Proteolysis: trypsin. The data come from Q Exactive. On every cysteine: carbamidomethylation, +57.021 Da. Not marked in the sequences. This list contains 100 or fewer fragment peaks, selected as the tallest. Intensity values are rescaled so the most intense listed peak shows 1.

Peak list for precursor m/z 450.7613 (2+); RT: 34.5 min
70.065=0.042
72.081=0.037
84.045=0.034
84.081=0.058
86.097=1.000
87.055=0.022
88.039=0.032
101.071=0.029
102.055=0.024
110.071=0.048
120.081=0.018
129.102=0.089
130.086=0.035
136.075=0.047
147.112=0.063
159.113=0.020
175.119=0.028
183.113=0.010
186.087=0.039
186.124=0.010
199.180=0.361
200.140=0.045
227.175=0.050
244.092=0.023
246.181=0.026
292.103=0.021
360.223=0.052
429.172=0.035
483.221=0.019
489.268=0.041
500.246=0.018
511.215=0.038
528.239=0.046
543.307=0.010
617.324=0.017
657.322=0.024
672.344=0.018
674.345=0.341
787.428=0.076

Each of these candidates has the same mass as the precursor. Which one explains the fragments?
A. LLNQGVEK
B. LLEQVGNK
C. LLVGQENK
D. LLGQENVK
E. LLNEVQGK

Pick D, LLGQENVK. b and y ions with a match: 4 for A, 4 for B, 4 for C, 8 for D and 4 for E.

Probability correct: 99%
Interpreted peaks: immonium V at 72.081; immonium E-H2O at 84.045; immonium K-NH3 at 84.081; immonium L/I at 86.097; immonium N at 87.055; immonium Q at 101.071; immonium E at 102.055; y1-H2O at 129.102; y1-NH3 at 130.086; y1 at 147.112; int(GQ) at 186.087; a2 at 199.180; b2 at 227.175; int(EN) at 244.092; y2 at 246.181; y3 at 360.223; int(GQEN) at 429.172; y4 at 489.268; y5 at 617.324; y6-NH3 at 657.322; y6 at 674.345; y7 at 787.428